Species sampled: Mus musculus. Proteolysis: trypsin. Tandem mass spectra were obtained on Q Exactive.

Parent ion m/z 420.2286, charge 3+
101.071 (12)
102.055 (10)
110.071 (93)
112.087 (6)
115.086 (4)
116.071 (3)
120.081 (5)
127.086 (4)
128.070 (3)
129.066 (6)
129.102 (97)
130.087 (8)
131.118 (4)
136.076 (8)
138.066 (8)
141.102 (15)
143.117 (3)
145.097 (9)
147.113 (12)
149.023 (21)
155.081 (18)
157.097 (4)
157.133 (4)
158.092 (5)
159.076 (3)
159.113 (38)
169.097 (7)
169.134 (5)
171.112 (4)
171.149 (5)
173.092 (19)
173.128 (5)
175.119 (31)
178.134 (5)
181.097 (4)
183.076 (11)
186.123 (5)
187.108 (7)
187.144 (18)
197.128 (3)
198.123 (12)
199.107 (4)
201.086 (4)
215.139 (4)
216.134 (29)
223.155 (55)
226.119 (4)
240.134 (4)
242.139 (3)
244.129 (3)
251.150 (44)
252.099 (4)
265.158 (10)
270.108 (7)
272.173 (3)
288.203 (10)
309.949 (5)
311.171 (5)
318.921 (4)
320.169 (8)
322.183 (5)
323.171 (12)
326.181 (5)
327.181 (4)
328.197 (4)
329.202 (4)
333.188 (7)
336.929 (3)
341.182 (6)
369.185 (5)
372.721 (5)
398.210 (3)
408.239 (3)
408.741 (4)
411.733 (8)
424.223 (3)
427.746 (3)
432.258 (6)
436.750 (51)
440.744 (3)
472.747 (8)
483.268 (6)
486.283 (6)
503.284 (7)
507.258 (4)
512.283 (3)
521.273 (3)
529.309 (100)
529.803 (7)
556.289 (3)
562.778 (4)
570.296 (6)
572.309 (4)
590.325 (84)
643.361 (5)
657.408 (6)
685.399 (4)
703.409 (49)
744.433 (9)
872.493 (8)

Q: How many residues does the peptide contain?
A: The peptide is 13 residues long.

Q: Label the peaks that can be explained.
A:
175.119,y1 +R
333.188,y3 +SA
432.258,y4 +V
529.309,y5 +P
265.158,y5++
657.408,y6 +K
329.202,y6++
744.433,y7 +S
372.721,y7++
408.239,y8++ +A
872.493,y9 +G
436.750,y9++
486.283,y10++ +V
529.803,y11++ +S
201.086,b2 +EA
507.258,b11++
158.092,y1-NH3
512.283,y5-NH3
427.746,y9-H2O++
183.076,b2-H2O
270.108,b3-H2O
102.055,a1
173.092,a2
226.119,internal-SVG-H2O
244.129,internal-SVG
112.087,imm(R-NH3)
408.741,y8++ iso1

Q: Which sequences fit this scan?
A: EASVGASKPVSAR, almost certain, 99%

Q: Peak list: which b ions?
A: b2 and b11.

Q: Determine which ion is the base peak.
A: m/z 529.309, ion y5, the last 5 residues (PVSAR), charge 1+.

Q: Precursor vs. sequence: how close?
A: -3.0 ppm, based on a calculated m/z of 420.2298.

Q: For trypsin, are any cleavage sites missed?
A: No site was missed.